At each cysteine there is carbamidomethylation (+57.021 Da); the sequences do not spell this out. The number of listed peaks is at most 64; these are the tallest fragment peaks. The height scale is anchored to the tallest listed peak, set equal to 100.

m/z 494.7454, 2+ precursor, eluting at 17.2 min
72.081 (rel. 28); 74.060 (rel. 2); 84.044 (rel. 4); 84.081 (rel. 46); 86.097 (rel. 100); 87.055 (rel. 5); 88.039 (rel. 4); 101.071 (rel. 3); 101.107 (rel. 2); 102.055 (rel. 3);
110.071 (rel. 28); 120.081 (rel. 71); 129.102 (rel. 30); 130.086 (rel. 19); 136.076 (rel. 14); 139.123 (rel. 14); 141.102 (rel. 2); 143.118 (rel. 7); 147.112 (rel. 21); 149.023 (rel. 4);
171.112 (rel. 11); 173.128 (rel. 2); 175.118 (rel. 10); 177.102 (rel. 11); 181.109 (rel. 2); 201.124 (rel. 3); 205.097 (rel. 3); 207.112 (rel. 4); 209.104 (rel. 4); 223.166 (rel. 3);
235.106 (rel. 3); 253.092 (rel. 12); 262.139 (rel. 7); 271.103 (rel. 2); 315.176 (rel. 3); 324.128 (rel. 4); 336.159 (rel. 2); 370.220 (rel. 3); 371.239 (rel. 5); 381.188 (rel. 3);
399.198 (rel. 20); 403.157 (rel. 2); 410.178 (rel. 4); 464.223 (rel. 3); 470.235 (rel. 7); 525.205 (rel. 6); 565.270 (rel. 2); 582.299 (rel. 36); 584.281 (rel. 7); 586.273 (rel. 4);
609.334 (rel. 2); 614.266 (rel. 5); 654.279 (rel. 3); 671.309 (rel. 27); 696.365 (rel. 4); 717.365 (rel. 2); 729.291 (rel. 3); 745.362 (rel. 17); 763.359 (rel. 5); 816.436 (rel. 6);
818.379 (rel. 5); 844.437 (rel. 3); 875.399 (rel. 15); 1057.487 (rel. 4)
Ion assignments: y(1)+ at 147.112 | y(2)+ at 262.139 | y(3)+ at 399.198 | y(4)+ at 470.235 | y(5)+ at 584.281 | y(6)+ at 671.309 | y(6)++ at 336.159 | y(7)+ at 818.379 | y(8)+ at 875.399 | b(2)+ at 171.112 | y(1)-H2O+ at 129.102 | y(1)-NH3+ at 130.086 | y(3)-H2O+ at 381.188 | y(6)-NH3+ at 654.279 | a(2)+ at 143.118 | int. GF-CO at 177.102 | int. AH-CO at 181.109 | int. GF at 205.097 | int. FS-CO at 207.112 | int. AH at 209.104 | int. FS at 235.106 | int. HD at 253.092 | int. AHD at 324.128 | int. SNAH at 410.178 | imm. K-NH3 at 84.081 | imm. L/I at 86.097 | imm. N at 87.055 | imm. D at 88.039 | imm. K at 101.107 | imm. H at 110.071 | imm. F at 120.081
Ranking: {"LGFSNAHDK": 0.99}
Calculated mass: 987.4774 Da; Explained intensity: 70%; Bonds covered: 8 of 8; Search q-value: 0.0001; Protein match: Putative nadh-ubiquinone oxidoreductase 42 kD subunit (G4VN60); Residues: 335-343; Order taken from the database: none

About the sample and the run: Material from Schistosoma mansoni was analysed. Sample conditions: material: male head; time: adult, 45 days after mouse infection; sex: male. Cleavage enzyme: trypsin.